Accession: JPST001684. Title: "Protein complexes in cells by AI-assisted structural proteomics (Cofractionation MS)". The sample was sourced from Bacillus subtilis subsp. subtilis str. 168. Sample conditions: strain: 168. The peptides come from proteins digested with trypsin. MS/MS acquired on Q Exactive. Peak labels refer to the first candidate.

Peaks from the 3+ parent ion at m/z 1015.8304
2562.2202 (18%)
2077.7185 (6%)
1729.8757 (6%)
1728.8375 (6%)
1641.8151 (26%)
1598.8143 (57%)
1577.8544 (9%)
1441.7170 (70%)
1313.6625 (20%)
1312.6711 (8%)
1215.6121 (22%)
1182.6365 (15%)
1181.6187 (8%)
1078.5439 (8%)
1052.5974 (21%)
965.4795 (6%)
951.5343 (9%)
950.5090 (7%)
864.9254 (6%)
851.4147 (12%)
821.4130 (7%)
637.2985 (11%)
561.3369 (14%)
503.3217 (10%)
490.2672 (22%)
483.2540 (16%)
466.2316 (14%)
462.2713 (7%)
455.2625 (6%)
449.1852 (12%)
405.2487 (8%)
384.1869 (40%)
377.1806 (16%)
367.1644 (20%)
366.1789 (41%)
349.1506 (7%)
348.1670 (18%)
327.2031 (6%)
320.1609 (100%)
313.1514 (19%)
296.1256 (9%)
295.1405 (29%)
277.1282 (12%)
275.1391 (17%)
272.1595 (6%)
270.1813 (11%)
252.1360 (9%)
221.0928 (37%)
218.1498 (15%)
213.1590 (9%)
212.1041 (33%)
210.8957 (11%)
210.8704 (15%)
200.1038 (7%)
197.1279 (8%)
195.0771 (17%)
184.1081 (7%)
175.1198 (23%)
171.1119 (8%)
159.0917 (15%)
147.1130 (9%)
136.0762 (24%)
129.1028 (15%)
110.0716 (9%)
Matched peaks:
| m/z | ion |
|---|---|
| 175.1198 | y1 |
| 377.1806 | y3 |
| 637.2985 | y5 |
| 851.4147 | y7 |
| 950.5090 | y8 |
| 1078.5439 | y9 |
| 1215.6121 | y10 |
| 1641.8151 | y14 |
| 821.4130 | y14^2 |
| 1728.8375 | y15 |
| 864.9254 | y15^2 |
| 212.1041 | b2 |
| 313.1514 | b3 |
| 384.1869 | b4 |
| 483.2540 | b5 |
| 195.0771 | b2-NH3 |
| 295.1405 | b3-H2O |
| 296.1256 | b3-NH3 |
| 366.1789 | b4-H2O |
| 367.1644 | b4-NH3 |
| 466.2316 | b5-NH3 |
| 184.1081 | a2 |
| 455.2625 | a5 |
| 272.1595 | internal-TAV |
| 110.0716 | imm(H) |
| 159.0917 | imm(W) |
Call: NPTAVWDFWSLSPESLHQVTILM(ox)SDR (almost certain)
Mods: oxidation on M23
Calculated monoisotopic mass: 3044.4702 Da
Mass error: -0.3 ppm
Matched intensity: 39%
Backbone bonds with an ion: 13 of 25
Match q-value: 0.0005
Source protein: Vegetative catalase (katA, P26901)
Residues: 157-182
Protein's organism: Bacillus subtilis
Observed mass: 3044.469 Da